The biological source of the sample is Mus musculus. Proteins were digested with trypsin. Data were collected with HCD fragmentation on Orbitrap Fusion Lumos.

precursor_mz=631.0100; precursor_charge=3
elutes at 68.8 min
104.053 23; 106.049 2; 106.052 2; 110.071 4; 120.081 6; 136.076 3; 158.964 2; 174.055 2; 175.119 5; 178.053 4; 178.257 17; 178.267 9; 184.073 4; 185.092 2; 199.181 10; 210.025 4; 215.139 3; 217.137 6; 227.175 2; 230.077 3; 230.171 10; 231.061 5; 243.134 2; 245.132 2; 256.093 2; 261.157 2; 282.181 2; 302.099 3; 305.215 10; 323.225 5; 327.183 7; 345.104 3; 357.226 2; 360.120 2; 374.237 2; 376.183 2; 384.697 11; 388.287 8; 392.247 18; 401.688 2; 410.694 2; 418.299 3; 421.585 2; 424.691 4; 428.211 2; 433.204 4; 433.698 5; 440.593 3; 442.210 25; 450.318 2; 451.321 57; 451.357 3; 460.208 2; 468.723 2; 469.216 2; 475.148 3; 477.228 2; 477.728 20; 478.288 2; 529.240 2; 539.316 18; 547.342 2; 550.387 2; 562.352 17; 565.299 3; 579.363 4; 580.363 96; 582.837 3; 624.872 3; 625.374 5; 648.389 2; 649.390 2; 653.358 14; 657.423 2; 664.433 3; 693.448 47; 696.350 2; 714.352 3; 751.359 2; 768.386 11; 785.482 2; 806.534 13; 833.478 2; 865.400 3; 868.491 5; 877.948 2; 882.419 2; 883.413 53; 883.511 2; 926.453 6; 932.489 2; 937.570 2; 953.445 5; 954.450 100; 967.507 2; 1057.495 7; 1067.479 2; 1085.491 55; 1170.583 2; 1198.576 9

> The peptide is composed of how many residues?
Length: 11 residues.

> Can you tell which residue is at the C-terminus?
K, lysine.

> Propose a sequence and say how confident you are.
(tmtpro)-SFNDDAMLIEK(tmtpro)
Est. probability: 0.99

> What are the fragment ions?
Imm-M	104.05
Imm-F	120.08
int. LI-CO	199.18
int. IE-CO	215.14
int. ML-CO	217.14
int. LI	227.18
int. ND	230.08
int. DD	231.06
int. IE	243.13
int. ML	245.13
int. DDA	302.10
intact tag	305.22
int. NDD	345.10
b1	392.25
y1	451.32
b2	539.32
y2-H2O	562.35
y2	580.36
b3	653.36
y3	693.45
b4-NH3	751.36
b4	768.39
y4	806.53
b5-H2O	865.40
b5	883.41
a6	926.45
y5	937.57
b6	954.45
a7	1057.50
b7-H2O	1067.48
b7	1085.49
a8	1170.58
b8	1198.58